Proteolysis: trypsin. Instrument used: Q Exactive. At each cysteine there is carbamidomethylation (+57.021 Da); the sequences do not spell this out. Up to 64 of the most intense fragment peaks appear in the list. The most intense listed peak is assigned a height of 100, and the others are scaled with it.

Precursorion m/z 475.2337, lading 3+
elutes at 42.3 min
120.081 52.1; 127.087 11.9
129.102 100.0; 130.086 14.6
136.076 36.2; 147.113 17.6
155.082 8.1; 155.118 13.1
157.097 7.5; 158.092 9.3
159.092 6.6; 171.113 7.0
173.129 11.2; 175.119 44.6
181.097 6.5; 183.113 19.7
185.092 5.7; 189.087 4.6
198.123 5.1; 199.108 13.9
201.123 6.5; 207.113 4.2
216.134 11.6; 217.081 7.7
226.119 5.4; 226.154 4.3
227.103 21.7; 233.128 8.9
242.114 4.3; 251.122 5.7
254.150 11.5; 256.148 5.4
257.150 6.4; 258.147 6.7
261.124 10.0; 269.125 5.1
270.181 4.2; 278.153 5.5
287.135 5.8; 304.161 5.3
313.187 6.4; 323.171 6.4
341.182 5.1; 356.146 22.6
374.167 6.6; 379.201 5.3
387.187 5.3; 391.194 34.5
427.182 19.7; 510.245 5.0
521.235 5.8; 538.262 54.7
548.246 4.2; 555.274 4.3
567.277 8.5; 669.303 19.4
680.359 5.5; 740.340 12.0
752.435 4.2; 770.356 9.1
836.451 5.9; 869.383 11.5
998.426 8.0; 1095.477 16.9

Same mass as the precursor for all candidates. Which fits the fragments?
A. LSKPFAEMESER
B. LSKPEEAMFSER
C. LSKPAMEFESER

B, that is, LSKPEEAMFSER.

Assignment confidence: confident, 99%
Peak annotations:
| m/z | ion |
|---|---|
| 175.119 | y1 |
| 304.161 | y2 |
| 391.194 | y3 |
| 538.262 | y4 |
| 669.303 | y5 |
| 740.340 | y6 |
| 869.383 | y7 |
| 998.426 | y8 |
| 1095.477 | y9 |
| 548.246 | y9 2+ |
| 201.123 | b2 |
| 158.092 | y1-NH3 |
| 287.135 | y2-NH3 |
| 374.167 | y3-NH3 |
| 521.235 | y4-NH3 |
| 261.124 | y4-NH3 2+ |
| 183.113 | b2-H2O |
| 173.129 | a2 |
| 189.087 | internal SE-CO |
| 198.123 | internal SK-H2O |
| 199.108 | internal PE-CO |
| 216.134 | internal SK |
| 217.081 | internal SE |
| 226.154 | internal KP |
| 227.103 | internal PE |
| 313.187 | internal SKP |
| 356.146 | internal PEE |
| 427.182 | internal PEEA |
| 120.081 | immonium F |
Probable second peptide in the scan: IGVLYQEK/2 at m/z 475.27, with y1 147.113, b2 171.113, b3 270.181, y4 567.277, y5 680.359, y7 836.451